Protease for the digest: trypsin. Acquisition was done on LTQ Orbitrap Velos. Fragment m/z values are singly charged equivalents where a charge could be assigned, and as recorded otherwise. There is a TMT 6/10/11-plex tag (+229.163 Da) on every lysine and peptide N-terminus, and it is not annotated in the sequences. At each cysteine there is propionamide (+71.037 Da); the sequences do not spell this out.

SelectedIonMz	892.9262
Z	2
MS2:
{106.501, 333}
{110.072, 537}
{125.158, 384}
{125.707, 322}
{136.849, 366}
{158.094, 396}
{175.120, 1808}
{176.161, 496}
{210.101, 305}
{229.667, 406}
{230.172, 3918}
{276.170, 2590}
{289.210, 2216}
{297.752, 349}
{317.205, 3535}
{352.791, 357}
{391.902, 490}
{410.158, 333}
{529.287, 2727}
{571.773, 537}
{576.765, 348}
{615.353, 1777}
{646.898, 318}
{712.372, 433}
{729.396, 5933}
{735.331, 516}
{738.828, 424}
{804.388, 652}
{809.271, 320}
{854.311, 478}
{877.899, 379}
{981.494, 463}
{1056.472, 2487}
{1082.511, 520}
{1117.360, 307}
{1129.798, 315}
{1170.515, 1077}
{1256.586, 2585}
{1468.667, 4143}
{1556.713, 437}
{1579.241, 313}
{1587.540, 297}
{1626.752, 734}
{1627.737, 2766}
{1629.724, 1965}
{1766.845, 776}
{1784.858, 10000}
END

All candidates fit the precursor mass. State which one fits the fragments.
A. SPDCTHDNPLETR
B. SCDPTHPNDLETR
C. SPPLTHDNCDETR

(A)

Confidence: firm, 99%
Fragment annotation: [(110.072, "imm H"), (158.094, "y1-17"), (175.120, "y1"), (230.172, "tag ion"), (276.170, "y2"), (289.210, "a1"), (317.205, "b1"), (529.287, "b3"), (615.353, "y5"), (712.372, "y6-17"), (729.396, "y6"), (804.388, "b5"), (981.494, "y8"), (1056.472, "b7"), (1170.515, "b8"), (1256.586, "y10"), (1468.667, "y12"), (1784.858, "parent")]